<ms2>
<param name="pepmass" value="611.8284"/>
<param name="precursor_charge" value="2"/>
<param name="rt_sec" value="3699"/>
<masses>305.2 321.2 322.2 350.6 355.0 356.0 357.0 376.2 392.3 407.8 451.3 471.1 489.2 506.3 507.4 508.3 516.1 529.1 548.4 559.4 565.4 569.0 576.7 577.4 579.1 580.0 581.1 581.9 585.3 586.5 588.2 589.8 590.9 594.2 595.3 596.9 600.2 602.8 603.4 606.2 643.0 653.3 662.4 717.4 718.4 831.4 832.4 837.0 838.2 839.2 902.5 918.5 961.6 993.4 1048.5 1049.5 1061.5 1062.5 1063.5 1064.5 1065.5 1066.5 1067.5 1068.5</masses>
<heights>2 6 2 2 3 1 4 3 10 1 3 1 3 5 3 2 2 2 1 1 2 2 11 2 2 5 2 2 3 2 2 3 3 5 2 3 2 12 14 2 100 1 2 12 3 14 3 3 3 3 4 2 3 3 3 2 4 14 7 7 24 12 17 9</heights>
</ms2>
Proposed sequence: [TMTpro]-SPNNPFSR
Est. probability: 98%
Could also be: none
Molecular formula: C47[13C]7H84N14[15N]2O16; Calculated mass: 1221.6427 Da; Matched intensity: 22%; Bonds covered: 5 of 7; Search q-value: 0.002; Protein match: Transcription termination factor 2 (TTF2, Q9UNY4); Location: 883-890; Taxon: Homo sapiens; Observed mass: 1221.642 Da
Marked peaks:
392.3,b(1)
506.3,y(4)
585.3,b(3)-H2O
602.8,prec-H2O++
603.4,b(3)
717.4,b(4)
718.4,b(4) isotope
831.4,y(7)
832.4,y(7) isotope
961.6,b(6)
1048.5,b(7)
1049.5,b(7) isotope

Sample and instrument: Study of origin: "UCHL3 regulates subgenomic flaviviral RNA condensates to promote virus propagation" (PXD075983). Sample origin: Homo sapiens. Sample details: strain: HEK293; material: streptavidin pulldown of cell lysate; extract: biotinylated proteins (BASU proximity labelling, streptavidin enrichment); mixed conditions: ZIKV sfRNA-BoxB or control RNA motif, Zika virus or mock infection. The enzyme used for digestion was trypsin. Instrument: Q Exactive HF (fragmentation by CID). Fragment tolerance: 0.5 m/z.